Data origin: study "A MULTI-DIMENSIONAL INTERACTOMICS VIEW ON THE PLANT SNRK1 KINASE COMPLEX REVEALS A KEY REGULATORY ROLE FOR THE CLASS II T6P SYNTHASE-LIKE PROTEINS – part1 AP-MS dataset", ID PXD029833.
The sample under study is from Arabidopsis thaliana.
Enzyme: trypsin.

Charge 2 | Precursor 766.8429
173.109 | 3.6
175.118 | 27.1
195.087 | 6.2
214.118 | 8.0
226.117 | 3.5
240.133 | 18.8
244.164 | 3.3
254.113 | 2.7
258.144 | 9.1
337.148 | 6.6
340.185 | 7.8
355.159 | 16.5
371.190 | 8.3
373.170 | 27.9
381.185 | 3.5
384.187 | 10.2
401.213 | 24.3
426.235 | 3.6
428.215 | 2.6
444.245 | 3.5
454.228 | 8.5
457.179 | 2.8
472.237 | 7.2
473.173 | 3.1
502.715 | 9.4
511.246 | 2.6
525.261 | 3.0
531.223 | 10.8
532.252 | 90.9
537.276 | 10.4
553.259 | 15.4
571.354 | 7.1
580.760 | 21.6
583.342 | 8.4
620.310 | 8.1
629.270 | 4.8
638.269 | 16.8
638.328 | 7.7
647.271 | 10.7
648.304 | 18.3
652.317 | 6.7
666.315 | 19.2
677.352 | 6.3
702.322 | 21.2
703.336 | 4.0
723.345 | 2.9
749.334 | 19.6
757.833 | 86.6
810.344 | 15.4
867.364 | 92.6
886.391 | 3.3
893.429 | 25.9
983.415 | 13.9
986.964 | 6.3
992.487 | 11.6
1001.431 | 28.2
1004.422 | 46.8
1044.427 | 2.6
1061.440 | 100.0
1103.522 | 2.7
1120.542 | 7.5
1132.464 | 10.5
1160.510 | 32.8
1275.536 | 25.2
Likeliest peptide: EKDVGHGYDMPER
Confidence: 99%
Could also be: n/a
Mods: none | Molecular formula: C64H97N19O23S | Monoisotopic mass: 1531.6725 Da | Mass error: -0.8 ppm | Bond coverage: 11 of 12 | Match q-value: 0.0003 | Neutral mass: 1531.671 Da | Stretches of unproven order: P11-E12
Annotated peaks: 175.118: y1, 401.213: y3, 532.252: y4, 647.271: y5, 810.344: y6, 867.364: y7, 1004.422: y8, 502.715: y8++, 1061.440: y9, 531.223: y9++, 1160.510: y10, 580.760: y10++, 1275.536: y11, 638.269: y11++, 702.322: y12++, 258.144: b2, 373.170: b3, 472.237: b4, 666.315: b6, 723.345: b7, 1001.431: b9, 1132.464: b10, 384.187: y3-NH3, 629.270: y5-H2O, 1044.427: y9-NH3, 240.133: b2-H2O, 355.159: b3-H2O, 454.228: b4-H2O, 511.246: b5-H2O, 648.304: b6-H2O, 983.415: b9-H2O, 444.245: a4, 757.833: p-H2O++, 195.087: internal-GH, 473.173: internal-HGYD